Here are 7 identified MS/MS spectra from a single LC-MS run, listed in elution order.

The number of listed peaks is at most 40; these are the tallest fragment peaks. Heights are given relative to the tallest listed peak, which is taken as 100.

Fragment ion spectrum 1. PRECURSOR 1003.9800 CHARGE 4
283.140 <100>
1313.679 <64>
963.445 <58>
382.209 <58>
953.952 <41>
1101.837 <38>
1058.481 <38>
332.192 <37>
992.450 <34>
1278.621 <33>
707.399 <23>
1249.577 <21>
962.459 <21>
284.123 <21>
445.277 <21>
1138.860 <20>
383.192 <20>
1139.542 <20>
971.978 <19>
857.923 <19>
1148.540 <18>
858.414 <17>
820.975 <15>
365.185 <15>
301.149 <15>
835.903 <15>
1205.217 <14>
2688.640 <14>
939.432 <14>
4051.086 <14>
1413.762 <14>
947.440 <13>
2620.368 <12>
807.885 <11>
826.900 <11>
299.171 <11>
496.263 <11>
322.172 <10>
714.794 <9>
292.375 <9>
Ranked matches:
* [Carbamyl]-EKVAQLEAQC[Carbamidomethyl]QEPC[Carbamidomethyl]KDTVQIHDITGKDC[Carbamidomethyl]QDIANK (90%)
Mass error: +4.6 ppm | Bond coverage: 9 of 33 | Species: Homo sapiens | Order not shown by the fragments: E1-K2, A4-Q5, L6-E12, P13-I20, H21-I23, G25-D30, A32-K34
Peak identities: {"332.19": "y(3)", "445.28": "y(4)", "1148.54": "y(10)", "1249.58": "y(11)", "807.89": "y(14)++", "1278.62": "y(22)++", "1138.86": "y(29)+++", "1205.22": "y(31)+++", "301.15": "b(2)", "283.14": "b(2)-H2O", "284.12": "b(2)-NH3", "382.21": "b(3)-H2O", "383.19": "b(3)-NH3", "299.17": "int. VAQ"}

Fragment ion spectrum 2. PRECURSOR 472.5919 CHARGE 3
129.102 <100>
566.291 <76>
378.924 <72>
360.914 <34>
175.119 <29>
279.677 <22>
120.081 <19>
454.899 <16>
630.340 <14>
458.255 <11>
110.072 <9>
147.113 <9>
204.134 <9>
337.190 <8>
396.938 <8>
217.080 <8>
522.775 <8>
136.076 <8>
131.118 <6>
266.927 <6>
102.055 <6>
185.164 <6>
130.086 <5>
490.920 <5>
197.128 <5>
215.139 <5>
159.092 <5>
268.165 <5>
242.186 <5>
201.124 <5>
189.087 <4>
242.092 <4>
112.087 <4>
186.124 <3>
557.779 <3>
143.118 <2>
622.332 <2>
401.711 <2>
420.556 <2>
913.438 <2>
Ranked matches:
* [Carbamyl]-LKSELEDNIRR (99%)
Mass error: +0.7 ppm | Bond coverage: 8 of 10 | Species: Homo sapiens | Order not shown by the fragments: N8-R10
Peak identities: {"175.12": "y(1)", "279.68": "y(4)++", "337.19": "y(5)++", "401.71": "y(6)++", "458.26": "y(7)++", "522.78": "y(8)++", "566.29": "y(9)++", "630.34": "y(10)++", "557.78": "y(9)-NH3++", "268.17": "b(2)-NH3", "129.10": "a(1)", "189.09": "int. SE-CO", "217.08": "int. SE", "102.06": "immonium E", "112.09": "immonium R-NH3"}

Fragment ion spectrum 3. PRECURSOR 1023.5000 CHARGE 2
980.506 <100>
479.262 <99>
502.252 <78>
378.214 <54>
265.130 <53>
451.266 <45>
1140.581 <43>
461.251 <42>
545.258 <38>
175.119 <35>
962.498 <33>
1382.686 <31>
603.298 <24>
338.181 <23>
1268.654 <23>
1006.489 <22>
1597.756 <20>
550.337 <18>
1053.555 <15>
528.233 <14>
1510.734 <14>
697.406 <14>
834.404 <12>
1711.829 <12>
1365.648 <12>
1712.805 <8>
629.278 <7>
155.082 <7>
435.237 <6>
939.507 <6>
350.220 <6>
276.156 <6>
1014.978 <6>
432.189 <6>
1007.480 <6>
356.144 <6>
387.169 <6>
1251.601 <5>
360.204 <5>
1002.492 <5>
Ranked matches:
* [Carbamyl]-KYNSQNQSNNQFVLYR (90%)
Mass error: +6.8 ppm | Bond coverage: 13 of 15 | Species: Homo sapiens | Order not shown by the fragments: K1-Y2, N10-Q11
Peak identities: {"175.12": "y(1)", "338.18": "y(2)", "451.27": "y(3)", "550.34": "y(4)", "697.41": "y(5)", "939.51": "y(7)", "1053.56": "y(8)", "1140.58": "y(9)", "1268.65": "y(10)", "1382.69": "y(11)", "1510.73": "y(12)", "1597.76": "y(13)", "1711.83": "y(14)", "1251.60": "y(10)-NH3", "1365.65": "y(11)-NH3", "432.19": "b(3)-NH3", "1014.98": "precursor-NH3++"}

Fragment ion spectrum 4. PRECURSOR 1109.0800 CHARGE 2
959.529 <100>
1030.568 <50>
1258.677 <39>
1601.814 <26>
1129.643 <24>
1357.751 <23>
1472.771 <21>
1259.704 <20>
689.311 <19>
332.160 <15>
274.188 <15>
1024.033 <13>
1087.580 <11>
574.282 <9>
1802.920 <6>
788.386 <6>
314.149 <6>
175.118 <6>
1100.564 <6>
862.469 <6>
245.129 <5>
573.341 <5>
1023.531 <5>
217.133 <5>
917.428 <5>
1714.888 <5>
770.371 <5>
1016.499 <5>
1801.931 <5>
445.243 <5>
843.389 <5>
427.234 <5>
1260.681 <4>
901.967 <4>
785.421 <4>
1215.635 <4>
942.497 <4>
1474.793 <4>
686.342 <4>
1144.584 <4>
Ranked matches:
* [Carbamyl]-KPFSIEDVEVAPPKAYEVR (99%)
Mass error: -1.0 ppm | Bond coverage: 13 of 18 | Species: Homo sapiens | Order not shown by the fragments: P2-F3, P13-E17
Peak identities: {"175.12": "y(1)", "274.19": "y(2)", "862.47": "y(7)", "959.53": "y(8)", "1030.57": "y(9)", "1129.64": "y(10)", "1258.68": "y(11)", "1357.75": "y(12)", "1472.77": "y(13)", "1601.81": "y(14)", "1714.89": "y(15)", "1801.93": "y(16)", "1023.53": "y(18)++", "942.50": "y(8)-NH3", "843.39": "b(7)-NH3", "1100.56": "precursor-NH3++", "217.13": "int. PF-CO", "245.13": "int. PF", "314.15": "int. PFS-H2O", "332.16": "int. PFS", "445.24": "int. PFSI", "574.28": "int. PFSIE", "689.31": "int. PFSIED", "1024.03": "y(18)++ 13C", "1802.92": "y(16) 13C"}

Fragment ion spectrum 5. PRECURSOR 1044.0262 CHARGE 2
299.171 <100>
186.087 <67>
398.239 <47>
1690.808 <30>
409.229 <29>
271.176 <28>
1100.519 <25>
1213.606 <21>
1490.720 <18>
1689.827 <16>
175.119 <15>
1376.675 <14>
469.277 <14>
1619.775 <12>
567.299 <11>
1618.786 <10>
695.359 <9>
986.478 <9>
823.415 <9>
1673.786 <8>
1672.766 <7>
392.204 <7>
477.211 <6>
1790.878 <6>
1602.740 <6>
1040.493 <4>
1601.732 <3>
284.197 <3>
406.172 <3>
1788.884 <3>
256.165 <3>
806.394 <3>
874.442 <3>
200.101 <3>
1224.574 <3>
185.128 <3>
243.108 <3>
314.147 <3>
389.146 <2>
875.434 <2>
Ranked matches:
* [Carbamyl]-AALVAQNYINYQQGTPHR (99%)
Mass error: +1.6 ppm | Bond coverage: 14 of 17 | Species: Homo sapiens | Order not shown by the fragments: A1-A2, G14-T15, P16-H17
Peak identities: {"175.12": "y(1)", "409.23": "y(3)", "567.30": "y(5)", "695.36": "y(6)", "823.42": "y(7)", "986.48": "y(8)", "1100.52": "y(9)", "1213.61": "y(10)", "1376.68": "y(11)", "1490.72": "y(12)", "1618.79": "y(13)", "1689.83": "y(14)", "1788.88": "y(15)", "186.09": "b(2)", "299.17": "b(3)", "398.24": "b(4)", "469.28": "b(5)", "874.44": "b(8)", "392.20": "y(3)-NH3", "806.39": "y(7)-NH3", "1601.73": "y(13)-NH3", "1672.77": "y(14)-NH3", "271.18": "a(3)", "185.13": "int. AL", "200.10": "int. AQ", "243.11": "int. QN", "284.20": "int. ALV", "314.15": "int. AQN", "406.17": "int. QNY", "477.21": "int. AQNY", "1602.74": "y(13)-NH3 13C"}

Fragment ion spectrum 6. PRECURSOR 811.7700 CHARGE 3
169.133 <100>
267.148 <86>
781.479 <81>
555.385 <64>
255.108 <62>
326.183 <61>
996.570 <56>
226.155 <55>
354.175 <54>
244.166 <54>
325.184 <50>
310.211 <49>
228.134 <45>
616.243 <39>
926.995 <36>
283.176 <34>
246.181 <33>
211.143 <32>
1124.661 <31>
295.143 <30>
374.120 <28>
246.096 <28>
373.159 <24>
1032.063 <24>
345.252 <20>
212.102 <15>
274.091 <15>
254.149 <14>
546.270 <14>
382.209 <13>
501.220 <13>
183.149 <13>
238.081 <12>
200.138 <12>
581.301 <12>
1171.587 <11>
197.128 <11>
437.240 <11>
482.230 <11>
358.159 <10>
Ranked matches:
* [Carbamyl]-GGPVQVLEDEELKSQPEPLVVK (90%)
Mass error: +3.4 ppm | Bond coverage: 10 of 21 | Species: Homo sapiens | Order not shown by the fragments: G1-P3, L7-L12, S14-Q15, P16-E17, P18-L19, V21-K22
Peak identities: {"246.18": "y(2)", "345.25": "y(3)", "555.39": "y(5)", "781.48": "y(7)", "996.57": "y(9)", "1124.66": "y(10)", "927.00": "y(16)++", "255.11": "b(3)", "354.18": "b(4)", "482.23": "b(5)", "581.30": "b(6)", "326.18": "a(4)", "254.15": "int. GPV", "310.21": "int. PLV", "325.18": "int. PVQ", "358.16": "int. LED", "374.12": "int. EDE", "382.21": "int. GPVQ", "437.24": "int. PEPL"}

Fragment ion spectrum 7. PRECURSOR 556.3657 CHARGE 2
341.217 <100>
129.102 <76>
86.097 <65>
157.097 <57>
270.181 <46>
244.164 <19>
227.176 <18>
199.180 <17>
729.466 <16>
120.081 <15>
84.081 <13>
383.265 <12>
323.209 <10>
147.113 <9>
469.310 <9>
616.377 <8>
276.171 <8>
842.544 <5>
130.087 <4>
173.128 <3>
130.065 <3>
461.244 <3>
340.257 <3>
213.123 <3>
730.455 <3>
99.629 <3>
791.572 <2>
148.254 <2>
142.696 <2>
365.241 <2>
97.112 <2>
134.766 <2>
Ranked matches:
* [Carbamyl]-ILLLFKPPK (99%)
Mass error: +0.3 ppm | Bond coverage: 8 of 8 | Species: Homo sapiens | Order not shown by the fragments: none
Peak identities: {"147.11": "y(1)", "244.16": "y(2)", "341.22": "y(3)", "469.31": "y(4)", "616.38": "y(5)", "729.47": "y(6)", "365.24": "y(6)++", "842.54": "y(7)", "157.10": "b(1)", "270.18": "b(2)", "383.27": "b(3)", "130.09": "y(1)-NH3", "323.21": "y(3)-H2O", "129.10": "a(1)", "199.18": "int. LL-CO", "227.18": "int. LL", "276.17": "int. FK", "340.26": "int. LLL", "84.08": "immonium K-NH3", "86.10": "immonium L/I", "120.08": "immonium F"}

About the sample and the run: The sample derives from Homo sapiens. Recorded for this sample: material: lung tissue; clinical group: adjacent non-tumor lung; method: label-free LC-MS/MS, Q Exactive, basic reversed-phase fractionation; fraction: bRPLC fraction 08. The protease used was trypsin. Fragmentation was carried out by HCD.